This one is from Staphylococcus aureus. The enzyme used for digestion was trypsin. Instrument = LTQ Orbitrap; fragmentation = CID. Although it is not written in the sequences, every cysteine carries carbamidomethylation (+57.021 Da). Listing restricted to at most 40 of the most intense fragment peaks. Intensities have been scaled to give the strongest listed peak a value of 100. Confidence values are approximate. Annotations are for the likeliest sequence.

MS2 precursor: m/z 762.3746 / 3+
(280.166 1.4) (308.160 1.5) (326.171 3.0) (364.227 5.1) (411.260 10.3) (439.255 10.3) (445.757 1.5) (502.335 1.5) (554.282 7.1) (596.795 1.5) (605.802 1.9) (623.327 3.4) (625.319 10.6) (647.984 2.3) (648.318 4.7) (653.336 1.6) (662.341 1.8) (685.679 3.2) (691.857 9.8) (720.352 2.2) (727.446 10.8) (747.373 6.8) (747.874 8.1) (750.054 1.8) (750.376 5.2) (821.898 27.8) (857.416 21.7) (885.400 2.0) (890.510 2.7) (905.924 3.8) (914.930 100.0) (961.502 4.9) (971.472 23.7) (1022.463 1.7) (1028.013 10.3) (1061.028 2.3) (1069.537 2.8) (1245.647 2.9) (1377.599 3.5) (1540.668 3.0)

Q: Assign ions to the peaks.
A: 914.930 -> y15++ | 821.898 -> y13++ | 971.472 -> y16++ | 857.416 -> y14++ | 727.446 -> y6 | 625.319 -> b6-H2O | 1028.013 -> y17++ | 439.255 -> b4-H2O | 691.857 -> y11++ | 747.874 -> y12-H2O++ isotope | 554.282 -> b5-H2O | 747.373 -> y12-H2O++ | 364.227 -> y6++ | 648.318 -> y16+++ isotope | 905.924 -> y15-H2O++ | 1377.599 -> b12-H2O | 623.327 -> y10++ | 685.679 -> y17+++ | 1540.668 -> b13-H2O | 326.171 -> b3-H2O | 1245.647 -> y10 | 1069.537 -> y18-H2O++ | 890.510 -> y7 | 647.984 -> y16+++ | 885.400 -> b8-H2O | 1022.463 -> b9-H2O | 445.757 -> y7++ | 502.335 -> y4

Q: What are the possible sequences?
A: ETLIDAMEHPEEYPQLTIR (prob. 99%)